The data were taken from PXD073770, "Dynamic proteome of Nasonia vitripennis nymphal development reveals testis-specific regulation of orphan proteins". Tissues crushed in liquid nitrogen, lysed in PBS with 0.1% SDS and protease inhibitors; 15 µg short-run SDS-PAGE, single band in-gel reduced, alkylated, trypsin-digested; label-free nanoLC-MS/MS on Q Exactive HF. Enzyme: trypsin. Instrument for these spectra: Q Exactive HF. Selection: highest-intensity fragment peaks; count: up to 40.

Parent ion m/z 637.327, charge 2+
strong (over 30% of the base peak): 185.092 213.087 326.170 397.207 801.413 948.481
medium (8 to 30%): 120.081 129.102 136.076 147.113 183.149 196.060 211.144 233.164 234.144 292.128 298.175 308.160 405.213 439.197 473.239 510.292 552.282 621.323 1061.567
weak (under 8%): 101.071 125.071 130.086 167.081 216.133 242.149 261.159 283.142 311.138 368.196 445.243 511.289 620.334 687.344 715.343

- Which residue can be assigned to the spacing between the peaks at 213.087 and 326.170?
  Peak-to-peak difference 113.083; matches leucine or isoleucine (L/I), residue mass 113.084.

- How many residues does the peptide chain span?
  Number of residues: 10.

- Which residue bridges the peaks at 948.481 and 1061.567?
  Between the peaks lies a gap of 113.086, matching leucine or isoleucine (L/I), for which the residue mass is 113.084.

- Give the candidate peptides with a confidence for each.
  #1 DPIFYQLYSK (confidence 99%)

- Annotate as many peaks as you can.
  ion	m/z
y1	147.113
y2	234.144
y3	397.207
y4	510.292
y6	801.413
y7	948.481
y8	1061.567
b2	213.087
b3	326.170
b4	473.239
y1-18	129.102
y1-17	130.086
y2-18	216.133
y5-18	620.334
y5-17	621.323
b3-18	308.160
a2	185.092
a3	298.175
a4	445.243
int PI-28	183.149
int PI	211.144
int IF-28	233.164
int QL	242.149
int IF	261.159
int FY-28	283.142
int YQ	292.128
int FY	311.138
int YQL	405.213
int FYQ	439.197
int IFYQ	552.282
immonium Q	101.071
immonium F	120.081
immonium Y	136.076